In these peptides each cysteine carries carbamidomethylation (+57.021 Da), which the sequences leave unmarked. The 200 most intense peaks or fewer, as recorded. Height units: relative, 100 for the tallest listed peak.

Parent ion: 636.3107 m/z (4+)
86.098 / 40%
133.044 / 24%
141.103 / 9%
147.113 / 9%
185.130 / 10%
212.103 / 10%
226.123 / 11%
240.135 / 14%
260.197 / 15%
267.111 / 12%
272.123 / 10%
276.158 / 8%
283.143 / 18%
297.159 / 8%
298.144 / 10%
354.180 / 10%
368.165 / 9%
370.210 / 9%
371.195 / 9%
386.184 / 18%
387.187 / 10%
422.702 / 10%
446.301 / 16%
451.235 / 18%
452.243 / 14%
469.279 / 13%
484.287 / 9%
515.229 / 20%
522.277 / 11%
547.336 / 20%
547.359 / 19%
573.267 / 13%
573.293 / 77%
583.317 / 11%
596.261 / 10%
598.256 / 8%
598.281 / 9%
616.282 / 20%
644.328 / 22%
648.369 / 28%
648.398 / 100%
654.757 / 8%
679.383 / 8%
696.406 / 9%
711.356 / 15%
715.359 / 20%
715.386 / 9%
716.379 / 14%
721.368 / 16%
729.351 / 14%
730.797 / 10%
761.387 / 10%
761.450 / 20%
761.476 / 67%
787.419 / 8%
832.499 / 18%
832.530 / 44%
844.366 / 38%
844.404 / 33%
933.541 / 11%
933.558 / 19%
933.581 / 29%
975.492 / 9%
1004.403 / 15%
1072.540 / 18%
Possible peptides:
* TFHETLDCCGSSTLTALTTSVLK: firm
Mods: only the fixed ones
Formula: C107H176N28O39S2
Monoisotopic mass: 2541.2091 Da
Mass error: +1.8 ppm
Explained intensity: 41%
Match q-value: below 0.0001
Species: Homo sapiens
Observed mass: 2541.214 Da
Residues the ladder does not order: T1-H3, C9-S11, S12-L14, S20-V21
Peak assignments:
648.398: y(6)
761.476: y(7)
86.098: immonium L/I
133.044: immonium C(cam)
515.229: b(4)
547.336: y(5)
616.282: b(5)
933.558: y(9)
832.499: y(8)
386.184: b(3)
446.301: y(4)
260.197: y(2)
711.356: b(6)-18
1004.403: b(8)
729.351: b(6)
761.387: y(15)-17^2
387.187: b(3)+i
422.702: b(7)^2
147.113: y(1)
368.165: b(3)-18
598.256: b(5)-18
654.757: b(11)^2

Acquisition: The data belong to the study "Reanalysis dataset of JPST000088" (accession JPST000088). The sample is from Homo sapiens. Cleavage enzyme: trypsin. Instrument used: TripleTOF 5600.